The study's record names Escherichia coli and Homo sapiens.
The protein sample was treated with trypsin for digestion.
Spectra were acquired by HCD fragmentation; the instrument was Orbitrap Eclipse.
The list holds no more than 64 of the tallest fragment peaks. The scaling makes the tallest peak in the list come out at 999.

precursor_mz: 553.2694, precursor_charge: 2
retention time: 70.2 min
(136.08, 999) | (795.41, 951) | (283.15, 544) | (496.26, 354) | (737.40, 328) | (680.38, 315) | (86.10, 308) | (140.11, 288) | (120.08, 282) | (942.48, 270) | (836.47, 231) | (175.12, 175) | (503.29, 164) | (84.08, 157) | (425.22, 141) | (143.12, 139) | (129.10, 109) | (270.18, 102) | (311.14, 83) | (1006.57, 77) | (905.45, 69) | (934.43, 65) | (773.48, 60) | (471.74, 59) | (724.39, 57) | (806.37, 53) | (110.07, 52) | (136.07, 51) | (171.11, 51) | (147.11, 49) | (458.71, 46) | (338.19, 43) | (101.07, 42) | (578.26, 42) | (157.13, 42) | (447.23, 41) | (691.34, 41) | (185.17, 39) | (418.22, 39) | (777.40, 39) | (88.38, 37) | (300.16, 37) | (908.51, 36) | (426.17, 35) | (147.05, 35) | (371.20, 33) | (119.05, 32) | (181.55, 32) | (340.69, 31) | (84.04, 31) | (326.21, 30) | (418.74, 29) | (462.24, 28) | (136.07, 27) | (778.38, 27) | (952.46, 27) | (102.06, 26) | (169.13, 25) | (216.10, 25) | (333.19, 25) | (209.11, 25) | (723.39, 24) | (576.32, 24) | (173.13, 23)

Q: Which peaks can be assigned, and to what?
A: {"175.12": "y1", "338.19": "y2", "425.22": "y3", "496.26": "y4", "680.38": "y5", "340.69": "y5^2+", "795.41": "y6", "942.48": "y7", "471.74": "y7^2+", "311.14": "b2", "426.17": "b3", "777.40": "y6-H2O", "778.38": "y6-NH3", "283.15": "a2", "300.16": "internal-DK(prop)", "371.20": "internal-DK(prop)A", "447.23": "internal-FDK(prop)", "120.08": "immonium F", "136.08": "immonium Y"}

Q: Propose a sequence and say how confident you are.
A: YFDK(prop)ASYR [very likely]